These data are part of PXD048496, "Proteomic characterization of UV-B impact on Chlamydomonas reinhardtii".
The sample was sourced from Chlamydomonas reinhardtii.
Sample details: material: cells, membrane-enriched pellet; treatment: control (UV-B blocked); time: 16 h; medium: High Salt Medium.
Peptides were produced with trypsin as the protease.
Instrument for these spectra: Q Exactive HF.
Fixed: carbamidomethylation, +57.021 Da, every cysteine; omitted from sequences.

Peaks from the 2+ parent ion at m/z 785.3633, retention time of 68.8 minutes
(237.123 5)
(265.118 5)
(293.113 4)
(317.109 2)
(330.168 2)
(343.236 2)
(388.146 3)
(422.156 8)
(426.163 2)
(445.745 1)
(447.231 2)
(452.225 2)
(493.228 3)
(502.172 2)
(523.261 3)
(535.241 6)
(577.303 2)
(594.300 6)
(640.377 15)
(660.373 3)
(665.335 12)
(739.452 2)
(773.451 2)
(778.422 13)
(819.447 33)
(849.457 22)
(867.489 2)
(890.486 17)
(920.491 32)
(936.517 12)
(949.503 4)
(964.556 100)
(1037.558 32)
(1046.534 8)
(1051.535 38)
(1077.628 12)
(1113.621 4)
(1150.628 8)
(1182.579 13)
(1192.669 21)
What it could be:
1) SDNAMMAALAAAGYGR - near certain
Modifications: none
Bonds covered: 10 of 15
Protein: 5-methyltetrahydropteroyltriglutamate--homocysteine S-methyltransferase (CHLRE_03g180750v5, A8JH37)
Residues: 688-703
Residues whose order the peaks leave open: S1-N3, G13-R16
Assignments: [(317.109, "b3"), (388.146, "b4"), (452.225, "y4"), (523.261, "y5"), (594.300, "y6"), (665.335, "y7"), (778.422, "y8"), (849.457, "y9"), (920.491, "y10"), (1051.535, "y11"), (1182.579, "y12")]